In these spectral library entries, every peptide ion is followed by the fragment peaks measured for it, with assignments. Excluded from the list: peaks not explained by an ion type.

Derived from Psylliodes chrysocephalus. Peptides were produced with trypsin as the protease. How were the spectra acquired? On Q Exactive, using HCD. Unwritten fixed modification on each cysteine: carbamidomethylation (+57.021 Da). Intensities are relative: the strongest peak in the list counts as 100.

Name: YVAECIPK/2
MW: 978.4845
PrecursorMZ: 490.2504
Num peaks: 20
72.081 13 imm. V
84.045 2 imm. E-H2O
84.081 3 imm. K-NH3
86.097 7 imm. L/I
129.103 4 y1-H2O
133.043 2 imm. C(cam)
136.076 90 imm. Y
147.113 4 y1
201.086 1 AE internal
226.155 5 y2-H2O
235.144 100 a2
244.166 29 y2
263.139 19 b2
357.249 3 y3
361.117 16 AEC internal
474.201 3 AECI internal
517.279 6 y4
646.320 4 y5
717.360 46 y6
816.428 7 y7
Chance of being right: 0.99

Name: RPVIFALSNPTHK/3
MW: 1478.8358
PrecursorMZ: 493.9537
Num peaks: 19
110.072 15 imm. H
120.081 100 imm. F
129.102 15 y1-H2O
147.113 12 y1
157.134 11 AL-CO internal
185.128 9 AL internal
284.172 15 y2
307.193 9 b5^2+
342.714 16 b6^2+
353.230 13 b3
466.314 41 b4
482.272 42 y4
596.314 16 y5
613.382 39 b5
666.320 9 y6-NH3
683.346 44 y6
796.429 17 y7
797.511 14 b7
867.467 11 y8
Chance of being right: 0.99

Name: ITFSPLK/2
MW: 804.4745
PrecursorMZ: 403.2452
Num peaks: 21
70.066 18 imm. P
74.061 3 imm. T
86.097 100 imm. L/I
120.081 8 imm. F
129.102 4 y1-H2O
130.086 3 y1-NH3
147.113 9 y1
183.148 2 PL-CO internal
187.144 30 a2
197.128 3 b2-H2O
211.144 3 PL internal
215.139 15 b2
221.128 2 TF-CO internal
249.123 1 TF internal
260.196 3 y2
339.238 2 y3-H2O
357.249 20 y3
444.282 9 y4
573.338 1 y5-H2O
591.351 14 y5
692.396 13 y6
Chance of being right: 0.99